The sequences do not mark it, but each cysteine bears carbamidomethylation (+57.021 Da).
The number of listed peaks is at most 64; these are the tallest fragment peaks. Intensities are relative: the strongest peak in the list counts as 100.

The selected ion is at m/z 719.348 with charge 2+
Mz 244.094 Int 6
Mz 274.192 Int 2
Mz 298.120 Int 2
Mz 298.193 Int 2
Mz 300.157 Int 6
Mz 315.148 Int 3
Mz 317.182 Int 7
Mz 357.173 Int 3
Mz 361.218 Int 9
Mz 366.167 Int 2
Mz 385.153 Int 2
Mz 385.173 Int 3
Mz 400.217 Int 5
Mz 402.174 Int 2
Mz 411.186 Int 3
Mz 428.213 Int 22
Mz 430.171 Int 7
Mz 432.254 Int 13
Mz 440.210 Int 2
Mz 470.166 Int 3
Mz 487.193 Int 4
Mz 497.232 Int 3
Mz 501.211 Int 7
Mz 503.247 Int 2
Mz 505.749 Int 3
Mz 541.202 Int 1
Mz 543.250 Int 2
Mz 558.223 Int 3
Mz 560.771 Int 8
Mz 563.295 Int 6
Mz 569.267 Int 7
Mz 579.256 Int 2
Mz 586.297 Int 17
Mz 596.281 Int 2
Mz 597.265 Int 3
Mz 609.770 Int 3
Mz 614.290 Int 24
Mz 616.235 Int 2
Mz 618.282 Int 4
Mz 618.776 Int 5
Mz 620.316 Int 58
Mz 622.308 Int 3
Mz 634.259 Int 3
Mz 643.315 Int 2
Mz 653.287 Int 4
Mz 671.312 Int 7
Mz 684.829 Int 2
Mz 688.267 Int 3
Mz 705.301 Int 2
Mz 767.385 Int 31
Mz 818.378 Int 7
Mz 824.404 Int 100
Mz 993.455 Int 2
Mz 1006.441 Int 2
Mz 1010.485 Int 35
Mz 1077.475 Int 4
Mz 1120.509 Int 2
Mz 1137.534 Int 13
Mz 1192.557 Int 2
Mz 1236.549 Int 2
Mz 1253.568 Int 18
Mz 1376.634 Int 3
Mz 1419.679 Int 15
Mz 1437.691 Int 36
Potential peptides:
1. AIDQWGFGMASVR	confident
Mods: none
Monoisotopic mass: 1436.6871 Da
Share of listed intensity explained: 81%
Taxon: Akkermansia muciniphila
Residues the ladder does not order: A1-I2, S11-R13
Fragment ions: [(361.218, "y3"), (432.254, "y4"), (563.295, "y5"), (620.316, "y6"), (767.385, "y7"), (824.404, "y8"), (1010.485, "y9"), (505.749, "y9²⁺"), (1253.568, "y11"), (300.157, "b3"), (428.213, "b4"), (614.290, "b5"), (671.312, "b6"), (818.378, "b7"), (1006.441, "b9"), (1077.475, "b10"), (993.455, "y9-NH3"), (497.232, "y9-NH3²⁺"), (560.771, "y10-H2O²⁺"), (1236.549, "y11-NH3"), (618.282, "y11-H2O²⁺"), (618.776, "y11-NH3²⁺"), (411.186, "b4-NH3"), (596.281, "b5-H2O"), (597.265, "b5-NH3"), (400.217, "a4"), (586.297, "a5"), (643.315, "a6"), (1437.691, "prec"), (244.094, "internal DQ"), (357.173, "internal IDQ"), (430.171, "internal DQW"), (487.193, "internal DQWG"), (543.250, "internal IDQW")]

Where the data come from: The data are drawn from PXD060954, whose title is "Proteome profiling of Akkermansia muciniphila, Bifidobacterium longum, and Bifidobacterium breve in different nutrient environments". Organism of origin: Akkermansia muciniphila ATCC BAA-835. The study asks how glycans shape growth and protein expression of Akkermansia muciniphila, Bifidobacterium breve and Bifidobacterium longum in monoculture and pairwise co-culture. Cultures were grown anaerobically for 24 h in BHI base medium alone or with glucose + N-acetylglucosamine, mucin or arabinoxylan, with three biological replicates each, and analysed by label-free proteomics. Experimental condition: strain: ATCC BAA-835; treatment: monoculture; medium: BHI base medium; material: cell pellet; time: 24 h. Cleavage enzyme: trypsin. Tandem mass spectra were obtained on timsTOF Pro.